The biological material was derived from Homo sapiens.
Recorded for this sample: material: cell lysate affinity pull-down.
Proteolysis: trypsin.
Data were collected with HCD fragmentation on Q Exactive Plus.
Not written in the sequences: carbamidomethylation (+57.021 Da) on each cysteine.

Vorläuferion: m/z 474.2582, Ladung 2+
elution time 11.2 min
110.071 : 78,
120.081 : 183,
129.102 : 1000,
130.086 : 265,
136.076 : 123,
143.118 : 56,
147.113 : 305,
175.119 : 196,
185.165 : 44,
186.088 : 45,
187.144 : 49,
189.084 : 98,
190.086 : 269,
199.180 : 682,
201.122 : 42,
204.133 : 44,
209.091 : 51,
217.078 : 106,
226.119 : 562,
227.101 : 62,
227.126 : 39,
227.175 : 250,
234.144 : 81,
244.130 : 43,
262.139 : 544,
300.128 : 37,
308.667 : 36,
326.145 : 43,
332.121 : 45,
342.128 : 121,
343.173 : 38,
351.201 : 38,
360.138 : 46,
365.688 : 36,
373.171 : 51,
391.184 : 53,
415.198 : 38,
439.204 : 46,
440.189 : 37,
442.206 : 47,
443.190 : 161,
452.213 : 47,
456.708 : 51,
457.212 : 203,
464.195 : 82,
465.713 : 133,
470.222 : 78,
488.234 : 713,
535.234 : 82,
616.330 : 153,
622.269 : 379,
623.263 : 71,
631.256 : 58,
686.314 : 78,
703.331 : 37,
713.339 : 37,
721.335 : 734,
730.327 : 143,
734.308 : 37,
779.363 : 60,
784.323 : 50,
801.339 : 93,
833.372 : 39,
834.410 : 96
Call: LIVSASDDK
Confidence: 65%
Other possibilities: LLVSASDDK (30%)
These differ only by I and L, which have the same mass.
Ion assignments (best match): 147.11 is y1 +K, 262.14 is y2 +D, 464.20 is y4 +SD, 535.23 is y5 +A, 622.27 is y6 +S, 721.34 is y7 +V, 834.41 is y8 +I, 227.18 is b2 +LI, 129.10 is y1-H2O, 130.09 is y1-NH3, 244.13 is y2-H2O, 360.14 is y3-NH3, 703.33 is y7-H2O, 199.18 is a2